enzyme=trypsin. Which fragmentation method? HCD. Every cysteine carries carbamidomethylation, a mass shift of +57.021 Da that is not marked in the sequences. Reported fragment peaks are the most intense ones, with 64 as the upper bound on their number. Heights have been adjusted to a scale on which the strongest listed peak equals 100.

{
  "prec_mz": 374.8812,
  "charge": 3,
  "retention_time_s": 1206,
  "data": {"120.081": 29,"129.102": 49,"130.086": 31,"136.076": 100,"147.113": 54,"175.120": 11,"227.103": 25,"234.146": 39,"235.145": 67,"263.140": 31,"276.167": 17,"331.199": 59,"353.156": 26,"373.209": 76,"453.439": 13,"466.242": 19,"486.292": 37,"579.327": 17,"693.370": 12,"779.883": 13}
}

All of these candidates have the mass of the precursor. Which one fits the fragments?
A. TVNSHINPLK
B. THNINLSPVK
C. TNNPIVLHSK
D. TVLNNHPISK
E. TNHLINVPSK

Answer: E
Number of matched b and y ions: 1 for A, 4 for B, 2 for C, 2 for D and 7 for E.

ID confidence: 99%
Annotation: 129.102 [y1-H2O+], 130.086 [y1-NH3+], 147.113 [y1+], 234.146 [y2+], 331.199 [y3+], 353.156 [b3+], 466.242 [b4+], 579.327 [b5+], 693.370 [b6+]